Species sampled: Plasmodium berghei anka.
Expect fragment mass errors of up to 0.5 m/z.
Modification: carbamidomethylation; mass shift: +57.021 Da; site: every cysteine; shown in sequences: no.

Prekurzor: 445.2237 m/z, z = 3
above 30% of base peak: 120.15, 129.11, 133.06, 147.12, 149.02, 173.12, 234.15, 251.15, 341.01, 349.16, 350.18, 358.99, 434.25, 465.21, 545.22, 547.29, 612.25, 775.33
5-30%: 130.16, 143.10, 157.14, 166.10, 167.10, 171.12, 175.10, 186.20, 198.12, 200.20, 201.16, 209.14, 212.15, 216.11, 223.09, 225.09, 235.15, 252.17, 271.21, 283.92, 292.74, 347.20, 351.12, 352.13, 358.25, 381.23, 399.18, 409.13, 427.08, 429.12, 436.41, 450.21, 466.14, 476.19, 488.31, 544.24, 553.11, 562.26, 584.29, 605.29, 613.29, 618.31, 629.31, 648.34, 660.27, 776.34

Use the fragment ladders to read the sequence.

The neutral mass of the precursor (m/z 445.2237, 3+) is 1332.649 Da.

y series, read from the C-terminus, starting from water plus a proton (19.018):
y1 147.12: +128.10 = K/Q
y2 234.15: +87.03 = S
y3 347.20: +113.05 = L/I
y4 434.25: +87.05 = S
y5 562.26: +128.01 = K/Q
Final y -> MH+: 771.40 = an open gap

b series, read from the N-terminus, starting from a proton (1.007):
b2 251.15: +250.14 = possibly H + L/I, or S + Y (order not shown)
b3 350.18: +99.03 = V
b4 465.21: +115.03 = D
b5 612.25: +147.04 = F

Between the cleavages of b 612.25 and y 562.26, by the precursor mass: 160.15 = C(+57.02)

That gives {250.14}VDFC(K/Q)SLS(K/Q); these steps do not settle the rest. L = Leu or Ile.

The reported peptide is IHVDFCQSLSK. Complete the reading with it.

IH weighs 250.143, for the gap of 250.14.
Its calculated mass is 1332.650 Da, and the precursor gives 1332.649.

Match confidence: almost certain
Peak labels:
* 120.15 = imm F
* 129.11 = y1-H2O
* 147.12 = y1
* 216.11 = y2-H2O
* 234.15 = y2
* 251.15 = b2
* 347.20 = y3
* 350.18 = b3
* 434.25 = y4
* 465.21 = b4
* 466.14 = b4 isotope
* 562.26 = y5
* 612.25 = b5
* 613.29 = b5 isotope